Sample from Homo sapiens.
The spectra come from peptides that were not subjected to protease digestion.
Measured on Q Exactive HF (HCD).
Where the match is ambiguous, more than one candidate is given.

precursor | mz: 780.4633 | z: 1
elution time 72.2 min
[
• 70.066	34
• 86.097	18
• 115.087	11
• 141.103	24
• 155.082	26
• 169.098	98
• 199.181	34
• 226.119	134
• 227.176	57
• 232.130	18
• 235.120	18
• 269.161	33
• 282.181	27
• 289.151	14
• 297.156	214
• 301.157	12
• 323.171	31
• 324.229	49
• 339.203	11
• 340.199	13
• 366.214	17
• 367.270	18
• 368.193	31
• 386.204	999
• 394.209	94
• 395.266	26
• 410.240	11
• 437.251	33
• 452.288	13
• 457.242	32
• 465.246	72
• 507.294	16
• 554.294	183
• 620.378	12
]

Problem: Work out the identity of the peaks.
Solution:
232.130	y3 +AAA
289.151	y4 +G
386.204	y5 +P
457.242	y6 +A
554.294	y7 +P
227.176	b2 +LL
324.229	b3 +P
395.266	b4 +A
620.378	b7 +PGA
199.181	a2
367.270	a4
141.103	internal PA-CO
155.082	internal PG
169.098	internal PA
226.119	internal APG
282.181	internal LPA
297.156	internal APGA
323.171	internal PAPG
394.209	internal PAPGA
465.246	internal PAPGAA
70.066	P immonium
86.097	L/I immonium

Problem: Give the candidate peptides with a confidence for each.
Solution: LLPAPGAAA, secure

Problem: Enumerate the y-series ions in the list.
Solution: y3, y4, y5, y6 and y7.

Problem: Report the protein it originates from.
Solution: Tyrosine-protein kinase RYK (RYK, P34925), residues 38 to 46.

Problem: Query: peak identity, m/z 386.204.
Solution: m/z 386.204: y5, the last 5 residues (PGAAA), charge 1+.